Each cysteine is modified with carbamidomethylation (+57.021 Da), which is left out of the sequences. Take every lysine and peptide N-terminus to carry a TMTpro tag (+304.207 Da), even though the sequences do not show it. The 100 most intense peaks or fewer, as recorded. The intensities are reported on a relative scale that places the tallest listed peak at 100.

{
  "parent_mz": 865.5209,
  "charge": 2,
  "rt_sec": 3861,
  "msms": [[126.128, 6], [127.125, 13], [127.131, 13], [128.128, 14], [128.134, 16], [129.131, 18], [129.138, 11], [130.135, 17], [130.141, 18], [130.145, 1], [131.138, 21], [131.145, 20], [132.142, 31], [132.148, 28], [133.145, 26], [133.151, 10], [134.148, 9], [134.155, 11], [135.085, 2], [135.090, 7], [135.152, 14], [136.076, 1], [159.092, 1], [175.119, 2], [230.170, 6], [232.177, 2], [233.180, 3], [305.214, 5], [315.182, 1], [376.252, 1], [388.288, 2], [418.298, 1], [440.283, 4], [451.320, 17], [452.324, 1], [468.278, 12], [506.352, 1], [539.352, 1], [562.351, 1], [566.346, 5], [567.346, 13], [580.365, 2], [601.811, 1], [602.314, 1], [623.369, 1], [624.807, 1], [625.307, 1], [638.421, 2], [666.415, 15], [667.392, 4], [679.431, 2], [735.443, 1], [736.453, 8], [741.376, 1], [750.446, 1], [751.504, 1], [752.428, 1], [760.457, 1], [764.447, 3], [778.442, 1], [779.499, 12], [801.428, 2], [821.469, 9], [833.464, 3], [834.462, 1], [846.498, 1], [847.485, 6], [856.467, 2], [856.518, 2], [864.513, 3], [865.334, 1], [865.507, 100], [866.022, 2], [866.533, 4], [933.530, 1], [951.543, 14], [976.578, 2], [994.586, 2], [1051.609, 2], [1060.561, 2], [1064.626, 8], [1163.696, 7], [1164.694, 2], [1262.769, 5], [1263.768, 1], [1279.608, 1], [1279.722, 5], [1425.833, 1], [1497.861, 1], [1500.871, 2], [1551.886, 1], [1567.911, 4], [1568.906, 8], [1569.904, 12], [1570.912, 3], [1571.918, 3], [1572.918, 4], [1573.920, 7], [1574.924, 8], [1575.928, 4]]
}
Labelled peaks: 126.128 [reporter], 127.125 [reporter], 127.131 [reporter], 128.128 [reporter], 128.134 [reporter], 129.131 [reporter], 129.138 [reporter], 130.135 [reporter], 130.141 [reporter], 130.145 [reporter], 131.138 [reporter], 131.145 [reporter], 132.142 [reporter], 132.148 [reporter], 133.145 [reporter], 133.151 [reporter], 134.148 [reporter], 134.155 [reporter], 135.152 [reporter], 136.076 [Y immonium], 305.214 [whole tag], 440.283 [a1+], 451.320 [y1+], 452.324 [y1+ isotope], 468.278 [b1+], 539.352 [a2+], 566.346 [y2+], 567.346 [b2+], 623.369 [y9-NH3++], 638.421 [a3+], 666.415 [b3+], 679.431 [y3+], 736.453 [y4+], 751.504 [a4+], 779.499 [b4+], 846.498 [y5-H2O+], 847.485 [y5-NH3+], 856.518 [p-H2O++], 933.530 [y6-H2O+], 951.543 [y6+], 976.578 [b6-H2O+], 994.586 [b6+], 1051.609 [b7+], 1064.626 [y7+], 1163.696 [y8+], 1164.694 [y8+ isotope], 1262.769 [y9+], 1263.768 [y9+ isotope], 1279.722 [b9+]
Peptide: YVVISQGLDK, probability 0.99
Formula: C67[13C]14H134N14[15N]4O22; Calculated monoisotopic mass: 1729.0271 Da; Backbone bonds with an ion: 8 of 9; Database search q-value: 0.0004; Protein: Prolow-density lipoprotein receptor-related protein 1 (Lrp1, Q91ZX7); Location: 2001-2010; Neutral mass: 1729.027 Da

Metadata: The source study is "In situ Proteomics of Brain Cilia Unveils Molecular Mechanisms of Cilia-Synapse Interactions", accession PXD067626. The sample is from Mus musculus. The enzyme used for digestion was trypsin. Spectra were acquired by HCD fragmentation.